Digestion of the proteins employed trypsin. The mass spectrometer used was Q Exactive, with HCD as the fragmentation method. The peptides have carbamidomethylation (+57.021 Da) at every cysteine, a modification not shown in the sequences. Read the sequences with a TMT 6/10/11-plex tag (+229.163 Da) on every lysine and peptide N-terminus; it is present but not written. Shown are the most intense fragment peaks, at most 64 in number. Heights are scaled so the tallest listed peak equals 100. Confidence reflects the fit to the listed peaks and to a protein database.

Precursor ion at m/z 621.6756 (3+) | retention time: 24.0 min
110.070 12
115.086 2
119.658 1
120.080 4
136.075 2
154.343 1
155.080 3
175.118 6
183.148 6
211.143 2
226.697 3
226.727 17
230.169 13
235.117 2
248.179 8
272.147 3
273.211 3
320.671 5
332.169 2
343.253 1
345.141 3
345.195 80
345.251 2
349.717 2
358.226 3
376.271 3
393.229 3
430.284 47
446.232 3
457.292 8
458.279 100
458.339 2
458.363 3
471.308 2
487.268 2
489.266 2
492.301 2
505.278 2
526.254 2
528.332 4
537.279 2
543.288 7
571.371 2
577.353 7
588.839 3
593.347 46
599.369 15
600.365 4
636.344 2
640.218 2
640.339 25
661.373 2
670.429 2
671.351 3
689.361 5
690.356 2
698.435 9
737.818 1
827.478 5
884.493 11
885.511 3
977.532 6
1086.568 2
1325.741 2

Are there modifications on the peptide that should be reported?
Nope.

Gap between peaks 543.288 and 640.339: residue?
Gap: 97.051 | Match: proline (P) | Residue mass: 97.053

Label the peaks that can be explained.
y1 at 175.12; intact tag at 230.17; y5^2+ at 272.15; y6^2+ at 320.67; b1 at 358.23; y4 at 446.23; b2 at 471.31; y5-17 at 526.25; b3 at 528.33; y5 at 543.29; a4 at 571.37; b4 at 599.37; b4 isotope at 600.37; y6 at 640.34; b5 at 698.44; b6 at 827.48; b7 at 884.49; b7 isotope at 885.51

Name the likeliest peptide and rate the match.
QLGAVEGPLEPPPSSR (99%)